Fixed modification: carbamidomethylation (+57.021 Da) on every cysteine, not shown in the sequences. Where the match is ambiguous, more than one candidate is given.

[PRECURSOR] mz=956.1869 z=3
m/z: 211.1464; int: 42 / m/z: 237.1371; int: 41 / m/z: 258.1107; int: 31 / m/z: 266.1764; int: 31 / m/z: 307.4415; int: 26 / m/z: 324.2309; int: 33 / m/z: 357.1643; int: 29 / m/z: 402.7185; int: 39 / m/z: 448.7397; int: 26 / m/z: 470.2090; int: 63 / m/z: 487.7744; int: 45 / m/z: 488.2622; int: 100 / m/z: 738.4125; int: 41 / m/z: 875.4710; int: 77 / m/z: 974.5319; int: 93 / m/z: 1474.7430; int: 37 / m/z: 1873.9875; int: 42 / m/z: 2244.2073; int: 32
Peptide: HVPEEVLAVLEQEPIILPAWDPMGAL (confidence 0.60); else other (confidence 0.40)
Fragment ions:
ion	m/z
int PI	211.15
b2	237.14
int EQ	258.11
int PII	324.23
int PMGA	357.16
b7++	402.72
int PAWD	470.21
b9++	487.77
y5	488.26
b8	875.47
b9	974.53

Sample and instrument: The biological material was derived from Homo sapiens. The study optimizes protein extraction and tryptic digestion of pooled human epidermal skin for forensic proteomics. Conditions compare surfactants (RapiGest vs ProteaseMAX, at two concentrations), digestion time (3 vs 16 hours) and digestion temperature (37 vs 50 °C). Sample details: material: epidermal skin (pooled from donors); extract: ProteaseMAX surfactant; time: 16 h trypsin digestion; digestion temperature: 37 °C. Proteolytic enzyme: trypsin. Acquisition was done on Q Exactive.